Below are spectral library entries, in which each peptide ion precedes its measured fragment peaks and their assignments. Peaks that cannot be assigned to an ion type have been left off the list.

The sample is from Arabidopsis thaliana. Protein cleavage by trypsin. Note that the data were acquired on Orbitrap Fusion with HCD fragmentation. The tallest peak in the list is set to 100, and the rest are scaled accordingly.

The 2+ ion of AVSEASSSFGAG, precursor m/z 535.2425
120.0822	87	immonium F
129.0674	59	y2-H2O
143.1197	100	a2
147.0785	53	y2
171.1152	56	b2
204.1012	21	y3
258.1497	9	b3
270.1111	8	internal-SEA-H2O
288.1242	28	internal-SEA
292.1335	9	internal-SFG
351.1700	15	y4
369.1805	13	b4-H2O
438.2050	8	y5
458.2319	14	b5
526.7429	13	p-NH3++
545.2621	14	b6
683.3099	18	y8
701.3212	18	b8-H2O
719.3331	11	b8
How sure: 99%